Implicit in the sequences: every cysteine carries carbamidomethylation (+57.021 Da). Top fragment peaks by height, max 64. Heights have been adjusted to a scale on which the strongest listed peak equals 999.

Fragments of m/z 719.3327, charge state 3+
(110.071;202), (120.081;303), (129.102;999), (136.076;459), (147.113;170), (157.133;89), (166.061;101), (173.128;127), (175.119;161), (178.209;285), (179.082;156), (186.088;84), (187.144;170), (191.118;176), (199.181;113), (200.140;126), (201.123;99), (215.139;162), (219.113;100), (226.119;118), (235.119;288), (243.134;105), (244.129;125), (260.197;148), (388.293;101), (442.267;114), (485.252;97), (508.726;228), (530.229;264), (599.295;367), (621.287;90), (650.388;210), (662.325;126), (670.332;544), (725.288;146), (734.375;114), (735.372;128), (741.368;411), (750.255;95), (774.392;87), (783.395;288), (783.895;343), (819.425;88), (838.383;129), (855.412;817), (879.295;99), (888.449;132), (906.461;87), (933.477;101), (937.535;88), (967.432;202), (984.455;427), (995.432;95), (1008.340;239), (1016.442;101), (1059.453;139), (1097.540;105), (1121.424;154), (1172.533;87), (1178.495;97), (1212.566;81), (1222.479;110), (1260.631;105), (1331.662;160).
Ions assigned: y1 175.12, y3 485.25, y4 599.30, y5 670.33, y6 741.37, y7 855.41, y8 984.46, y9 1097.54, y10 1212.57, b10 1172.53, y7-17 838.38, y8-17 967.43, immonium H 110.07, immonium F 120.08, immonium Y 136.08
Candidate peptides:
#1 [Acetyl]-YKAEHSAN[Deamidated]DLENAANYFR, 65%
#2 [Acetyl]-YKAEHSANDLENAANYFR at M+1, 25%
The extra dalton could be deamidation or an isotope peak.
Neutral mass: 2154.976 Da

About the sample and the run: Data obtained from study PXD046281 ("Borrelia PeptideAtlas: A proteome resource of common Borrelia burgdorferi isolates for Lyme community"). The material is from Borreliella burgdorferi. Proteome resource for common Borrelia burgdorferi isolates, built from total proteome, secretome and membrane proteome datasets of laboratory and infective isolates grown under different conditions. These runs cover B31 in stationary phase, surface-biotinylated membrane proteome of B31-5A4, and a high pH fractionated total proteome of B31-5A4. Conditions of this sample: run type: fraction series; strain: B31-5A4; extract: total proteome, high pH reversed-phase fractionation; fraction: fraction 1.